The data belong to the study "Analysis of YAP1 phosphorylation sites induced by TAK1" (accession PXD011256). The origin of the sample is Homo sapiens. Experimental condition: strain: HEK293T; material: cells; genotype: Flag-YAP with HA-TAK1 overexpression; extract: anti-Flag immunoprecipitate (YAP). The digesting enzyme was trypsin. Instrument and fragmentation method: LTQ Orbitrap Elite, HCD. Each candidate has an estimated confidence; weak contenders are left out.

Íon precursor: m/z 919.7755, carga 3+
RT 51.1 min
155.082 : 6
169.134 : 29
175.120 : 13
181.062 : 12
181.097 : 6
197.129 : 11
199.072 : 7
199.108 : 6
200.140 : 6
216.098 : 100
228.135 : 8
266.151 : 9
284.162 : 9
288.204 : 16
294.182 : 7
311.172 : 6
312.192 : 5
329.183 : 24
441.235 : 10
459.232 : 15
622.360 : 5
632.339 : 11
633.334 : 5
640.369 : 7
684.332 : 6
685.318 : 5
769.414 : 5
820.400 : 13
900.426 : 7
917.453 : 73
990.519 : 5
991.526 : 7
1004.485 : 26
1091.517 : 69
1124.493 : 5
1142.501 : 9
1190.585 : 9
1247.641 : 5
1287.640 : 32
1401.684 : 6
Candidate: SQLPTLEQDGGTQ[Deamidated]NPVSSPGMSQELR
Match confidence: 35%
Not ruled out: SQLPTLEQ[Deamidated]DGGTQNPVSSPGMSQELR, probability 35%; SQLPTLEQDGGTQN[Deamidated]PVSSPGMSQELR, probability 15%; SQLPTLEQDGGTQNPVSSPGMSQELR as its M+1 isotope, probability 10%
Protein: Transcriptional coactivator YAP1 (YAP1, P46937); Protein positions: 350-375; Species: Homo sapiens; Observed mass: 2756.305 Da
Peaks accounted for, taking the likeliest candidate: internal-PG (155.082), internal-PV-CO (169.134), y1 (175.120), internal-PT-H2O (181.097), internal-PV (197.129), b2-NH3 (199.072), internal-PT (199.108), b2 (216.098), internal-PVS-H2O (266.151), internal-PVS (284.162), y2 (288.204), internal-LPT-H2O (294.182), b3-H2O (311.172), internal-LPT (312.192), b3 (329.183), internal-PTLE (441.235), y8++ (459.232), b6-H2O (622.360), y5 (632.339), b6 (640.369), b7 (769.414), y7 (820.400), y8-NH3 (900.426), y8 (917.453), y9 (1004.485), y10 (1091.517), y11 (1190.585), y12 (1287.640), y13 (1401.684)